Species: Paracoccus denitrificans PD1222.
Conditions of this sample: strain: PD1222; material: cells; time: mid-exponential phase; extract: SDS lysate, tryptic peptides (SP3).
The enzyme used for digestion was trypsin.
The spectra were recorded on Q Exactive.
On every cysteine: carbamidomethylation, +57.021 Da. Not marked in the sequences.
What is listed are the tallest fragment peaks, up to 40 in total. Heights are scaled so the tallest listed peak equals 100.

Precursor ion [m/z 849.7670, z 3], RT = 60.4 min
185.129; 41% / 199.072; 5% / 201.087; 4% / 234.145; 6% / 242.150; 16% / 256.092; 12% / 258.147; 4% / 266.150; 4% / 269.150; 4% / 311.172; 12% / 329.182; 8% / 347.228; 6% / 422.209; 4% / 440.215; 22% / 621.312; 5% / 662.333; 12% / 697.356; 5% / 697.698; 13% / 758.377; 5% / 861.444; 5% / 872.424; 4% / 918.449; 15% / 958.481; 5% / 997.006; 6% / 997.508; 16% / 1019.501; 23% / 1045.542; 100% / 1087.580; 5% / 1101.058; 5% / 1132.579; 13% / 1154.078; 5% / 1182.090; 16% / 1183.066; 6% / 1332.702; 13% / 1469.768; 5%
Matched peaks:
185.129  b2+
234.145  y2+
242.150  b3+
258.147  internal LGS
266.150  internal PPA
311.172  b4-H2O+
329.182  b4+
347.228  y3+
422.209  y8-H2O++
440.215  b5-H2O+
621.312  internal PPAFAH
662.333  y6+
861.444  y8+
918.449  y9+
997.006  y19++
1019.501  y10+
1045.542  y20++
1101.058  y21-H2O++
1132.579  y11+
1182.090  y23++
1332.702  y13+
1469.768  y14+
Rank 1: ALGSEPPAFAHHSLLTGAQGEELSK
Certainty: high
Runners-up: n/a
Calculated mass: 2546.2765 Da
Error: +1.0 ppm
Intensity explained: 80%
Backbone bonds with an ion: 14 of 24
Protein match: Glutamate--tRNA ligase 1 (gltX1, A1B0F1)
Position in protein: 218-242
Protein's organism: Paracoccus denitrificans
Precursor neutral mass: 2546.279 Da